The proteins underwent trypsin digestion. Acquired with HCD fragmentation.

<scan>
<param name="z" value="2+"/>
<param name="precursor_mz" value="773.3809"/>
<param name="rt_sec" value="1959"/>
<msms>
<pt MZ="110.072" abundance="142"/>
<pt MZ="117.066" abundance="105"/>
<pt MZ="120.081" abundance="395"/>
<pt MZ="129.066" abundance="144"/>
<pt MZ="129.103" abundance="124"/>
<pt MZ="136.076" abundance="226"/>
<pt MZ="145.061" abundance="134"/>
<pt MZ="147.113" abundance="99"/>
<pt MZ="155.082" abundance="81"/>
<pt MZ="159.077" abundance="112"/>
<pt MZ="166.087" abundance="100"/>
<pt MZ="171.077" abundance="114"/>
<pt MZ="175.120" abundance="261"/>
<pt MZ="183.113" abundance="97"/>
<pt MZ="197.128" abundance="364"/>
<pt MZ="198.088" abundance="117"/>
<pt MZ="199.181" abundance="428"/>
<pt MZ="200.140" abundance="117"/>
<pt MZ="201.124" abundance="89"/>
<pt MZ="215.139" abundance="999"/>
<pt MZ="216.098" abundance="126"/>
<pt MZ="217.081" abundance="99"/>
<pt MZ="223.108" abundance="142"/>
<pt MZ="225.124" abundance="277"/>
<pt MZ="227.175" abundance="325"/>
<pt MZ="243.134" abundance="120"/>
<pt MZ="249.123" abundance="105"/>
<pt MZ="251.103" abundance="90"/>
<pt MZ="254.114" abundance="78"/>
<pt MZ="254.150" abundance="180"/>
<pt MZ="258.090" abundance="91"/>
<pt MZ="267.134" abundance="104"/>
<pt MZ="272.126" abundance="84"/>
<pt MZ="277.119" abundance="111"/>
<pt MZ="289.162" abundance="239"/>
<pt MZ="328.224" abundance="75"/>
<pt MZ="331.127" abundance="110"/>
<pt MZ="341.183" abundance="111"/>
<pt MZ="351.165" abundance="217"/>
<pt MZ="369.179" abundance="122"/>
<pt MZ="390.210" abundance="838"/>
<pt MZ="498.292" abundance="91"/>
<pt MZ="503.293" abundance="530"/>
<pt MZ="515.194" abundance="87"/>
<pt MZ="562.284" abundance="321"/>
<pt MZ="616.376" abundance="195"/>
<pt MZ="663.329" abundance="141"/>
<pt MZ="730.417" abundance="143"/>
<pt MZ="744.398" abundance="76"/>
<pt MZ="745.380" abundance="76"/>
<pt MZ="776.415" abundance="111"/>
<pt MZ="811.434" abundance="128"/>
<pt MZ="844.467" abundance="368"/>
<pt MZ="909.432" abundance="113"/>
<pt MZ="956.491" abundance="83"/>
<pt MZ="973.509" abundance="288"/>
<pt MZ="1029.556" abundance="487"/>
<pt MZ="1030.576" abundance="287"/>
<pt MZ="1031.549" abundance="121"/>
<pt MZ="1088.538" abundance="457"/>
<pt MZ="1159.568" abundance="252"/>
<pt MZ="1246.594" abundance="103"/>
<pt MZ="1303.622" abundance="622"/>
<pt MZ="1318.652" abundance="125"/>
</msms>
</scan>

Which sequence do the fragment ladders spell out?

Precursor m/z 773.3809, charge 2+, neutral mass 1544.747 Da.

y series from the C-terminal end, starting value H2O + H+ (19.018):
y1 175.120: +156.102 = R
y2 289.162: +114.042 = N
y3 390.210: +101.048 = T
y4 503.293: +113.083 = L/I
y5 616.376: +113.083 = L/I
y6 730.417: +114.041 = N
y7 844.467: +114.050 = N
y8 973.509: +129.042 = E
y9 1088.538: +115.029 = D
y10 1159.568: +71.030 = A
y11 1246.594: +87.026 = S
y12 1303.622: +57.028 = G
Gap between the last y ion and the whole peptide (MH+): 242.13 = a mass that would fit E + L/I, or K + N

These singly charged ions give only part of the sequence: [242.13 Da]GSADENNLLTNR. Mass does not tell L from I, so L stands for either.

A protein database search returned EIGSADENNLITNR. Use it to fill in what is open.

242.13 = EI (calculated 242.127)
Whole peptide: calculated 1544.743 Da, measured 1544.747.

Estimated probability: 99%
Fragment ions:
117.07,int GS-CO
145.06,int GS
159.08,int SA
175.12,y1
198.09,int TN-H2O
199.18,int LI-CO
215.14,a2
216.10,int TN
225.12,b2-H2O
227.18,int LI
243.13,b2
289.16,y2
328.22,int LIT
331.13,int GSAD
369.18,b4-H2O
390.21,y3
503.29,y4
616.38,y5
730.42,y6
844.47,y7
956.49,y8-NH3
973.51,y8
1088.54,y9
1159.57,y10
1246.59,y11
1303.62,y12